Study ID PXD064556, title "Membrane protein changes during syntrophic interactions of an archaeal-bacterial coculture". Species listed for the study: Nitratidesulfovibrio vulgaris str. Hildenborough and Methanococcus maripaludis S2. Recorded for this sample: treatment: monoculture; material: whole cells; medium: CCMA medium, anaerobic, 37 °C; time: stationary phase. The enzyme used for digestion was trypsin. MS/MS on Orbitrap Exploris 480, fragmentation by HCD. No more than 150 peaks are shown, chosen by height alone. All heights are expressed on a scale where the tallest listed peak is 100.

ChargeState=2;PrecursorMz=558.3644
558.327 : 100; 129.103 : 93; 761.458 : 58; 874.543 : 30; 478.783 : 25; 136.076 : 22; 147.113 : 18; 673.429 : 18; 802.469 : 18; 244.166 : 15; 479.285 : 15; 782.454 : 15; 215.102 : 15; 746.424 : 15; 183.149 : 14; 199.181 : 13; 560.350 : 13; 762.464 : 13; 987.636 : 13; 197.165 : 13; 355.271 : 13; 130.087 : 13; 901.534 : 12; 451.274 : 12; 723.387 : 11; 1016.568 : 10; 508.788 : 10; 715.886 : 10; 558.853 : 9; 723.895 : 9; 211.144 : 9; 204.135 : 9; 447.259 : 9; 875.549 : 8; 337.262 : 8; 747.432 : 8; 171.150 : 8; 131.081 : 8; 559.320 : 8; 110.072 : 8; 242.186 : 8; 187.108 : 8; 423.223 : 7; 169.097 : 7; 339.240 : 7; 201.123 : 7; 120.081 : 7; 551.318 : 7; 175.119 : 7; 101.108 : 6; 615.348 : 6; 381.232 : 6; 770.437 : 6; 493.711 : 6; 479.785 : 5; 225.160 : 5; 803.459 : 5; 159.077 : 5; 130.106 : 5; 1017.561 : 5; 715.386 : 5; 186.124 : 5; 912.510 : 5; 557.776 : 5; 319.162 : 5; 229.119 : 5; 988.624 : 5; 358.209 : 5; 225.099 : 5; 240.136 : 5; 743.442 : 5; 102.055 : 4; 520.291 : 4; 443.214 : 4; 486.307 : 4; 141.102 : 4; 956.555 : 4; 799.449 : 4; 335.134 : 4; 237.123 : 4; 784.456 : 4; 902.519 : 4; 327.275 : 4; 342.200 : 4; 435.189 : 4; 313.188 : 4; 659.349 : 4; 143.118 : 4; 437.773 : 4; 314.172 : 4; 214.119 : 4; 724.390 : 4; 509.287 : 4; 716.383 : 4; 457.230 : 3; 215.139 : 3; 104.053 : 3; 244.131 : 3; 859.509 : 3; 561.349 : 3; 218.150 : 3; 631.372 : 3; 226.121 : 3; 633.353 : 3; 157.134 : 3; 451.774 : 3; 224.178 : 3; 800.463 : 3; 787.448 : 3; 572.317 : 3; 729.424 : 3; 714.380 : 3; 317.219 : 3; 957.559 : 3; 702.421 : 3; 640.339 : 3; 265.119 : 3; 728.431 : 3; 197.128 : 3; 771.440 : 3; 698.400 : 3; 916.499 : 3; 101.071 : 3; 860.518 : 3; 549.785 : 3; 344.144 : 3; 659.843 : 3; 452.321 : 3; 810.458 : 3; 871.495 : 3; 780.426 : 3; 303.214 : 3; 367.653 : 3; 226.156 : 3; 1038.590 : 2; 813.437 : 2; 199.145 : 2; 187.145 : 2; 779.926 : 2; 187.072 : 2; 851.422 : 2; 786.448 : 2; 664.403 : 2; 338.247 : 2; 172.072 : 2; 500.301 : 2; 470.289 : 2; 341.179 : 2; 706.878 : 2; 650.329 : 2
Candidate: KLLPIKFEK [secure]
Modified residues: none | Molecular formula: C55H94N12O12 | Calculated mass: 1114.7114 Da | Error: +2.5 ppm | Backbone bonds with an ion: 7 of 8 | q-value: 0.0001 | Protein: Ribosome maturation protein SDO1 (MMP0250, Q6M0M0) | Species: Methanococcus maripaludis
Marked peaks: y1-H2O 129.103, y6 761.458, y7 874.543, y1 147.113, y6 M+1 762.464, y8 987.636, b3 355.271, y1-NH3 130.087, y7 M+1 875.549, b3-H2O 337.262, b2 242.186, y3 423.223, PIK internal 339.240, immonium F 120.081, y4 551.318, a1 101.108, PIKFE internal 615.348, y6^2+ 381.232, b2-NH3 225.160, y1-H2O M+1 130.106, y6-H2O 743.442, immonium E 102.055, PIKF internal 486.307, a3 327.275, y7^2+ 437.773, b4-NH3^2+ 218.150, b2-H2O 224.178, b4 452.321, y5 664.403, b3-NH3 338.247